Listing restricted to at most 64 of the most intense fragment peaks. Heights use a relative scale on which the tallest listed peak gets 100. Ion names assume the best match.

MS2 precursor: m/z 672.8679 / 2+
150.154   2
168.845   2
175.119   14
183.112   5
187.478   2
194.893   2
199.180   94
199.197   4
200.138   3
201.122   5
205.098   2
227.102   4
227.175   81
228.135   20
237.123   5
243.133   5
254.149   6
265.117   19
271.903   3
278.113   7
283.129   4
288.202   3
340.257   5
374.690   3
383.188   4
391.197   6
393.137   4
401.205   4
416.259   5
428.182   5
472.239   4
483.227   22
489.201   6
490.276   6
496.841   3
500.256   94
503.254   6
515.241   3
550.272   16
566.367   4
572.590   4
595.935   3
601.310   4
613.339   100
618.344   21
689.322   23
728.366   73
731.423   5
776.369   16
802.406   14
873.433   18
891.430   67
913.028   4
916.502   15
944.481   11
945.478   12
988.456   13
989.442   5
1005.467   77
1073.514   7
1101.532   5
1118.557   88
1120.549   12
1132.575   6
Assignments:
m/z 175.12: y1
m/z 500.26: y4
m/z 613.34: y5
m/z 728.37: y6
m/z 891.43: y7
m/z 1005.47: y8
m/z 1118.56: y9
m/z 227.18: b2
m/z 340.26: b3
m/z 483.23: y4-NH3
m/z 1101.53: y9-NH3
m/z 199.18: a2
m/z 200.14: internal-IN-CO
m/z 228.14: internal-IN
m/z 278.11: internal-NY
m/z 391.20: internal-INY
m/z 393.14: internal-NYD
Sequence: LIINYDLPNNR (confidence 99%)
PTMs: none
Chemical formula: C60H97N17O18
Mass error: +1.1 ppm
Bonds covered: 7 of 10
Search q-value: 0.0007
From protein: Eukaryotic initiation factor 4A-III (EIF4A3, P38919)
Protein positions: 348-358
Stretches of unproven order: P8-N10

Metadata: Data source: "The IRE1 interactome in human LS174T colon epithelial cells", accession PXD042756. This sample is of Homo sapiens origin. Experimental condition: strain: LS174T; material: colon epithelial cell line. The peptides result from digestion with trypsin. Measured on Q Exactive. Multiply charged fragments may be listed at their singly charged m/z, since the data were charge-deconvoluted.